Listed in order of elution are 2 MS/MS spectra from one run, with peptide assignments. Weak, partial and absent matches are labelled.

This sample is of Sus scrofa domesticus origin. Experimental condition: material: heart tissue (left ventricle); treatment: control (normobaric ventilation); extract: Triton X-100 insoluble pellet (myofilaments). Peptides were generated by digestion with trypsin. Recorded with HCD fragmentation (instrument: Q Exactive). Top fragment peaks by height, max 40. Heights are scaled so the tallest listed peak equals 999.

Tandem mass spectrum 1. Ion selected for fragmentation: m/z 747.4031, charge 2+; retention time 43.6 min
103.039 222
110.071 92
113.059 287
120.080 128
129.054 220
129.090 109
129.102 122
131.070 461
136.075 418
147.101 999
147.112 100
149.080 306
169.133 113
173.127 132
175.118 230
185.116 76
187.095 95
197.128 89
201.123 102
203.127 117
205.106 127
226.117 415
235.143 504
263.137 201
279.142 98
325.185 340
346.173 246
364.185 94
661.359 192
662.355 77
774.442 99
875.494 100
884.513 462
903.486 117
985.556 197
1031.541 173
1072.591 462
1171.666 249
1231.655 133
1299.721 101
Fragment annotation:
  136.075 Y immonium
  175.118 y1
  235.143 a2
  263.137 b2
  346.173 b3-H2O
  364.185 b3
  661.359 y7
  774.442 y8
  903.486 y9
  1031.541 y10
  1231.655 y12
Assignment: YVTVQT(+27.99)ISGTGALR (confidence 0.90)
Modified residues: formylation on T6; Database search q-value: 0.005; Residues the ladder does not order: Y1-V2, S8-L13

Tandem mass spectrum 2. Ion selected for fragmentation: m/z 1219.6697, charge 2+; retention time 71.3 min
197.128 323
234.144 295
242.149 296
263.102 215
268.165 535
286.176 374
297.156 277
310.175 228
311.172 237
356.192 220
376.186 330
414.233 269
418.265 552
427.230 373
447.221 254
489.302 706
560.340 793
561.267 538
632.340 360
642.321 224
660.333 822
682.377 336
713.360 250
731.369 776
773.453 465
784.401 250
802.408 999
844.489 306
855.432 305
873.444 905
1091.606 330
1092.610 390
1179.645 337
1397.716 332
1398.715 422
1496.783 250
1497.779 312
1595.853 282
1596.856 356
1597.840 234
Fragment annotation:
  197.128 b2-H2O
  268.165 b3-H2O
  286.176 b3
  310.175 y2
  682.377 y6
  1092.610 y10
  1179.645 y11
  1397.716 y13
  1398.715 y13+i
  1496.783 y14
  1497.779 y14+i
  1595.853 y15
  1596.856 y15+i
Assignment: ITALQSAGVVVSMSPAQ(+0.98)LGTTIYK as its M+2 isotope (confidence 0.70)